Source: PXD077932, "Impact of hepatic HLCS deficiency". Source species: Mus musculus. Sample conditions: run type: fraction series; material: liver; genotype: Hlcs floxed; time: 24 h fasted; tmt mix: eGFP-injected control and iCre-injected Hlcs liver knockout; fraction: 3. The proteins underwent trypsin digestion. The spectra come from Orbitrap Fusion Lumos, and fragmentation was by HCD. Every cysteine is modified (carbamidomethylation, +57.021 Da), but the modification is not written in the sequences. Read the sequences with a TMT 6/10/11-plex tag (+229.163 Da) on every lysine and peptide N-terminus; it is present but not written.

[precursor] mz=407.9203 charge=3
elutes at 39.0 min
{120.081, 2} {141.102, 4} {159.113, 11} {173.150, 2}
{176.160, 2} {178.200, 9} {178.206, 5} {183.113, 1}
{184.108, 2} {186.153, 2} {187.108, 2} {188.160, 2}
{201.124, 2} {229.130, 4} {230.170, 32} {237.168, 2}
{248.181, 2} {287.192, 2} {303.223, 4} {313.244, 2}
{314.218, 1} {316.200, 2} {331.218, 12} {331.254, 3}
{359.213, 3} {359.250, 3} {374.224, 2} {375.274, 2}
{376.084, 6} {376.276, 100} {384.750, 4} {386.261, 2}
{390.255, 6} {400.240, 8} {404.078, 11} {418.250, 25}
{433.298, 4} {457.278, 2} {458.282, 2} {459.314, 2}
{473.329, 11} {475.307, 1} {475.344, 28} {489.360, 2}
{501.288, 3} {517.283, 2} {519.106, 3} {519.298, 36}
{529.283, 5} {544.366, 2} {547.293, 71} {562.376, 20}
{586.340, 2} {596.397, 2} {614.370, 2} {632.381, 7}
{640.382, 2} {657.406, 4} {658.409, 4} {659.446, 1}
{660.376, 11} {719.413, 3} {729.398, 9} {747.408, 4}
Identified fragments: {"376.276": "y1 +K", "475.344": "y2 +V", "562.376": "y3 +S", "331.218": "b1 +T", "418.250": "b2 +S", "547.293": "b3 +E", "660.376": "b4 +L", "747.408": "b5 +S", "359.250": "y1-17", "544.366": "y3-18", "400.240": "b2-18", "529.283": "b3-18", "729.398": "b5-18", "303.223": "a1", "390.255": "a2", "519.298": "a3", "632.381": "a4", "719.413": "a5", "159.113": "SV-28 internal", "183.113": "LS-18 internal", "187.108": "SV internal", "201.124": "LS internal", "230.170": "cleaved tag"}
Putative peptide: TSELSVK (high)
Modified residues: only the fixed ones | Elemental formula: C48[13C]8H98N10[15N]2O17 | Calculated mass: 1220.7382 Da | Precursor mass error: +0.7 ppm | Taxon: Mus musculus